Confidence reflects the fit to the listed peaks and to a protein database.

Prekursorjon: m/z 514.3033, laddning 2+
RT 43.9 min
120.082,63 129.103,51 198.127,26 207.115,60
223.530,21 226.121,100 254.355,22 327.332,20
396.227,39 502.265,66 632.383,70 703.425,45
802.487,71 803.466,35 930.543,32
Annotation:
y5	632.383
y6	703.425
y7	802.487
y8	930.543
b2	226.121
b4	396.227
y1-H2O	129.103
a2	198.127
F immonium	120.082
Peptide: PQVAPQFLK
Match confidence: high, 99%
Formula: C49H78N12O12
Monoisotopic mass: 1026.5862 Da
Cleavages seen: 4 of 8
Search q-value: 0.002
Precursor neutral mass: 1026.592 Da
Peptide ends: one end was not made by the enzyme
Stretches of unproven order: P5-K9

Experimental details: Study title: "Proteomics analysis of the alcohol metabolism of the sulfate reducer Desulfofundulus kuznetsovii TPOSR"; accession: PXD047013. Organism(s): Desulfofundulus sp. TPOSR. Sample details: strain: TPOSR (DSM 110707); genome: GCF_011393055.1; material: cells; treatment: lactate (20 mM) as electron donor; time: mid-exponential phase. Proteins were cut into peptides with trypsin. Instrument used: Orbitrap Exploris 480. Fragmentation used: HCD.